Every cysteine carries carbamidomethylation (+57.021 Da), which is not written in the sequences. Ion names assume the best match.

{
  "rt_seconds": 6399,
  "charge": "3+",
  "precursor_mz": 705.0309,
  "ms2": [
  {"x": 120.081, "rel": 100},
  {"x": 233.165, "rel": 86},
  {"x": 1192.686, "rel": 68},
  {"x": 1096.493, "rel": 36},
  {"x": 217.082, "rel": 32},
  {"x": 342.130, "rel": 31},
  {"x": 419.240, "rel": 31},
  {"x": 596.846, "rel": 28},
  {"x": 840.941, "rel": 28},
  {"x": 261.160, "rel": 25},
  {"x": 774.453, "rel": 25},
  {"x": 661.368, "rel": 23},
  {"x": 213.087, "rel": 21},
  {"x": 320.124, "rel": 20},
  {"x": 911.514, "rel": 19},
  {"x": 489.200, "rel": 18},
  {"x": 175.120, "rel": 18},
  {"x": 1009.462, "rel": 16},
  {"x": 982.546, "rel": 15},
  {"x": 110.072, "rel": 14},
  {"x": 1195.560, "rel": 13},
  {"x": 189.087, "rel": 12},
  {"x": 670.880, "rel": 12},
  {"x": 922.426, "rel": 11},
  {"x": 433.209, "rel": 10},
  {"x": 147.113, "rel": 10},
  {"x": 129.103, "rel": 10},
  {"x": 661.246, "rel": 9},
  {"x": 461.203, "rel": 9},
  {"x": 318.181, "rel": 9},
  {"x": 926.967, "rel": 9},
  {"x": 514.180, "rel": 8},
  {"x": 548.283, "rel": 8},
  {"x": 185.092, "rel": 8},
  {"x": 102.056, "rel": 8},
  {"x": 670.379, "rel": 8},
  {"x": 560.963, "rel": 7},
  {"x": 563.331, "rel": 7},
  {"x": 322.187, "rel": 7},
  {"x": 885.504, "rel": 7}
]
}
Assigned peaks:
175.120	y1
322.187	y2
419.240	y3
548.283	y4
661.368	y5
774.453	y6
911.514	y7
982.546	y8
1192.686	y10
596.846	y10 2+
670.379	y11 2+
840.941	y14 2+
926.967	y16 2+
261.160	b2
318.181	b3
433.209	b4
233.165	a2
185.092	internal DP-CO
213.087	internal DP
320.124	internal FGD
342.130	internal PDE
489.200	internal PDEF
102.056	imm. E
110.072	imm. H
120.081	imm. F
670.880	y11 2+ isotope
First choice: LFGDPDEFPLAHLLEPFR (prob. 99%)
Chemical formula: C101H145N23O27; Intensity explained: 77%; Bond coverage: 13 of 17; Source protein: Programmed cell death protein 7 (PDCD7, Q8N8D1); Residues: 411-428; Protein's organism: Homo sapiens; Observed mass: 2112.071 Da

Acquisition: Taxonomy: Homo sapiens. Digestion was done with trypsin. Tandem mass spectra were obtained by HCD.